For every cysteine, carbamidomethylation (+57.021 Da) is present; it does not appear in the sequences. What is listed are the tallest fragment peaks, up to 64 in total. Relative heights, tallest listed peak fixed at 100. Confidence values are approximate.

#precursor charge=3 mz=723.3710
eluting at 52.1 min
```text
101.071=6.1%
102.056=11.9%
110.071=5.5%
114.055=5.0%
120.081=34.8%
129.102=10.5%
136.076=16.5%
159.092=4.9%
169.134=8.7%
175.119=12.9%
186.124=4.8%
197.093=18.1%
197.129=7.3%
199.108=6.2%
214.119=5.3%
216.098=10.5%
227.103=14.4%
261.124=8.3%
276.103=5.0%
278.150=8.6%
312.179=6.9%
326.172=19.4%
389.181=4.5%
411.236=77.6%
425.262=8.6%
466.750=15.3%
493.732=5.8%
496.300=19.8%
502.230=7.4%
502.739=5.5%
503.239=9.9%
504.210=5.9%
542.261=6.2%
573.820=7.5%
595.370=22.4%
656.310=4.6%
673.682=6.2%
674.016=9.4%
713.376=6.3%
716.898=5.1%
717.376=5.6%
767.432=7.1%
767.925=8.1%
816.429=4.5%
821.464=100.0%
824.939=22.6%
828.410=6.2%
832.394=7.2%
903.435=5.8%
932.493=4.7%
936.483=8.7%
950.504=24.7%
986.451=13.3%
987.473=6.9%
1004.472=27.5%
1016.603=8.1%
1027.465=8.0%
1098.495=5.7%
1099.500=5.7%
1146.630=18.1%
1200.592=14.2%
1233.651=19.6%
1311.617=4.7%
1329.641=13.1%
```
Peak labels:
  821.46 y7
  411.24 y7++
  120.08 immonium F
  950.50 y8
  824.94 y15++
  595.37 y5
  496.30 y4
  326.17 PVE internal
  1146.63 y10
  466.75 y8-H2O++
  227.10 EP internal
  1329.64 b12-H2O
  175.12 y1
  102.06 immonium E
  503.24 b4-NH3
  169.13 PV-CO internal
  425.26 y3
  573.82 y10++
  197.13 PV internal
  767.43 y14++
  312.18 y2
  828.41 b15-NH3++
  199.11 TP internal
  903.44 b8-H2O
  717.38 parent-H2O+++
  110.07 immonium H
  716.90 y13++
  186.12 GK internal
  932.49 y8-H2O
  816.43 y15-NH3++
What it could be: {"(+42.01)-MAFKDTGKTPVEPEVAIHR": "fairly high, 90%"}
PTMs: acetylation on the N-terminus
Chemical formula: C96H154N26O29S
Calculated mass: 2167.1096 Da
Precursor mass error: -8.5 ppm
Bond coverage: 11 of 18
Protein match: Small ribosomal subunit protein uS10 (RPS20, P60866)
Location: 1-19
Species: Homo sapiens
Neutral mass: 2167.091 Da
Order not shown by the fragments: M1-K4, G7-T9, P10-V11, P13-E14

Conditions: The material is from Homo sapiens. Sample conditions: extract: K-GG peptide immunoprecipitation; treatment: none. Digestion was done with trypsin. The data were collected using HCD fragmentation.